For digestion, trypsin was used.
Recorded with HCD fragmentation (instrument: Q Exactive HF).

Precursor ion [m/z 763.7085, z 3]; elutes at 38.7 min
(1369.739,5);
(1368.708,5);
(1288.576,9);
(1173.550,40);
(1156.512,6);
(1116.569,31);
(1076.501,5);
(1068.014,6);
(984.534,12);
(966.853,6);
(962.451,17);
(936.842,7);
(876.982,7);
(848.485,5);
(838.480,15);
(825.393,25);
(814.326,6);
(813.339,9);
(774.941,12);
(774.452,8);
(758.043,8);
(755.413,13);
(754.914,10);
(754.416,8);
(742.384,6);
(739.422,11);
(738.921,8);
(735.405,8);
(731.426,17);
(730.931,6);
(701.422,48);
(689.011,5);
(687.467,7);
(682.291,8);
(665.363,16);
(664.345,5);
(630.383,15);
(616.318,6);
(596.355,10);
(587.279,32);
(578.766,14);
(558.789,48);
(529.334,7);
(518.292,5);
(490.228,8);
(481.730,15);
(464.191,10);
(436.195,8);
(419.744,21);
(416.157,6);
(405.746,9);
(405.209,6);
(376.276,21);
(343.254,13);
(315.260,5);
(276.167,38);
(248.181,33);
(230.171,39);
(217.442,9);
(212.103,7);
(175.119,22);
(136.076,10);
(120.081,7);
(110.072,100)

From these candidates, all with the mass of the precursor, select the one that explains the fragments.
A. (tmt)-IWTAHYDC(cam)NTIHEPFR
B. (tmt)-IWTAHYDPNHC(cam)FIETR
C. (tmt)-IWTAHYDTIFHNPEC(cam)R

B
Ion matches (b and y): 12 for A, 20 for B and 13 for C.

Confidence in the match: 0.99
Assigned peaks: 110.072 (Imm-H), 701.422 (b4), 558.789 (b7++), 1173.550 (y9), 230.171 (whole tag), 276.167 (y2), 587.279 (y9++), 1116.569 (b7), 825.393 (y6), 175.119 (y1), 419.744 (b5++), 962.451 (y7), 665.363 (y5), 630.383 (b3), 481.730 (y7++), 838.480 (b5), 578.766 (y9-NH3++), 343.254 (b1), 136.076 (Imm-Y), 464.191 (int(DPNH)), 1288.576 (y10), 529.334 (b2), 212.103 (int(PN)), 120.081 (Imm-F), 416.157 (int(HYD)), 405.209 (y3), 1156.512 (y9-NH3), 518.292 (y4), 1076.501 (y8), 315.260 (a1)